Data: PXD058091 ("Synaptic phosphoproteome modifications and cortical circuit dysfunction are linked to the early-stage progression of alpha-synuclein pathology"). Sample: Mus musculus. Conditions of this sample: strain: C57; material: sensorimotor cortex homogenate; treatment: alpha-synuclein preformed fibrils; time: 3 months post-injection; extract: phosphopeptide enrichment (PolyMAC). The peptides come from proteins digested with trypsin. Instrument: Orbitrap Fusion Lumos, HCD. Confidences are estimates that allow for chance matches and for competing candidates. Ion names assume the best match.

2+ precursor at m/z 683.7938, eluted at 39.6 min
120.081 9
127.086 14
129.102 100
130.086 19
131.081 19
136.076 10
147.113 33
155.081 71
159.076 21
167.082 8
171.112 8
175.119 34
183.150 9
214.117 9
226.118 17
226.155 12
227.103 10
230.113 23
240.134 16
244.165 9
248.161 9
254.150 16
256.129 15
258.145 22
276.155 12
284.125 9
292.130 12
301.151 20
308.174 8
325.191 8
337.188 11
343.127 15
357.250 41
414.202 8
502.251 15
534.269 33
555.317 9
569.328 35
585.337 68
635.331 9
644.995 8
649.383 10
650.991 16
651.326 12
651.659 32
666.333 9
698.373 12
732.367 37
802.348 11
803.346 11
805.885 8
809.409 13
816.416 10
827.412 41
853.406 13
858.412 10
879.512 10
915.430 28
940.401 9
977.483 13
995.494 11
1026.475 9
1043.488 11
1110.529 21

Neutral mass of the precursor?
Take the m/z, subtract 1.00728, multiply what remains by 2, and you get 1365.573 Da.

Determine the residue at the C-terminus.
K, that is, lysine.

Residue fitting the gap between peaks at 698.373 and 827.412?
Between the peaks lies a gap of 129.039, matching glutamate (E), for which the residue mass is 129.043.

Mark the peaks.
129.102 -> y1-H2O, 827.412 -> y7, 357.250 -> y3, 569.328 -> y5, 147.113 -> y1, 159.076 -> b2, 1110.529 -> y10-H3PO4, 130.086 -> y1-NH3, 131.081 -> a2, 343.127 -> b4-H3PO4, 809.409 -> y7-H2O, 698.373 -> y6, 995.494 -> y9-H3PO4

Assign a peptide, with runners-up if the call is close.
SADS(+79.97)VEEPDPLK
ID confidence: 99%